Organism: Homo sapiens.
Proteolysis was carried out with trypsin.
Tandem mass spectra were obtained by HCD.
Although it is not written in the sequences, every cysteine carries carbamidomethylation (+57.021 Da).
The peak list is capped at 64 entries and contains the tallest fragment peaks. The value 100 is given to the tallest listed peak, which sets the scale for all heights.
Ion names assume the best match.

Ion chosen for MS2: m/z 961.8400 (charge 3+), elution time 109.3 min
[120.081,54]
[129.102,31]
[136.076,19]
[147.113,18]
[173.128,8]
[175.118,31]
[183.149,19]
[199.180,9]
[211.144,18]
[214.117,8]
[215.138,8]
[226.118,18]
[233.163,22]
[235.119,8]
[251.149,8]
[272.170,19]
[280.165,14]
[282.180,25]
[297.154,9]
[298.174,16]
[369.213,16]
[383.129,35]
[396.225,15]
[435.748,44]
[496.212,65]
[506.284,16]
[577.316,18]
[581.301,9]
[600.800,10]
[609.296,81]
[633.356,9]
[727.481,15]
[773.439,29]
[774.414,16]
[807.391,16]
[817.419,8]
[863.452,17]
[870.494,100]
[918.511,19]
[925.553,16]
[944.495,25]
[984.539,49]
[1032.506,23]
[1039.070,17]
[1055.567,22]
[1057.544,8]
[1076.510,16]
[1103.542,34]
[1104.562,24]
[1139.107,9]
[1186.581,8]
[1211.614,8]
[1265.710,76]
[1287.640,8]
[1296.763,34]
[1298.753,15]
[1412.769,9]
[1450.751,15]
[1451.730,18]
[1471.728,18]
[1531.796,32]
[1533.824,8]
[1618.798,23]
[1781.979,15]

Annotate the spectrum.
175.118 y(1) +R; 272.170 y(2) +P; 506.284 y(4) +PH; 577.316 y(5) +A; 773.439 y(7) +PV; 870.494 y(8) +P; 435.748 y(8)++; 984.539 y(9) +N; 1055.567 y(10) +A; 1265.710 y(12) +PL; 633.356 y(12)++; 1412.769 y(13) +F; 1039.070 y(20)++; 383.129 b(3) +[Carbamyl]-DSH; 496.212 b(4) +L; 609.296 b(5) +I; 807.391 b(7) +PT; 1032.506 b(9) +PQ; 1103.542 b(10) +A; 600.800 b(11)++ +P; 1287.640 b(12) +S; 1471.728 b(14) +IA; 1618.798 b(15) +F; 1104.562 b(21)++; 581.301 a(5); 183.149 int IP-CO; 211.144 int IP; 226.118 int PQ; 235.119 int PH; 251.149 int HL; 280.165 int PSI-H2O; 282.180 int PLA; 297.154 int PQA; 298.174 int PSI; 369.213 int APSI; 396.225 int PLAN; 120.081 imm. F

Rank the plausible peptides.
[Carbamyl]-DSHLIPTPQAPSIAFPLANPPVAPHPR
Assignment confidence: 99%

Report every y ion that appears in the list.
y1, y2, y4, y5, y7, y8, y9, y10, y12, y13 and y20.

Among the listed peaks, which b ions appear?
b3, b4, b5, b7, b9, b10, b11, b12, b14, b15 and b21.

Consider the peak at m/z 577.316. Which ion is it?
mz=577.316; ion=y(5); description=the last 5 residues (APHPR), charge 1+

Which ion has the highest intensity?
It is y(8) at m/z 870.494: the last 8 residues (PPVAPHPR), charge 1+.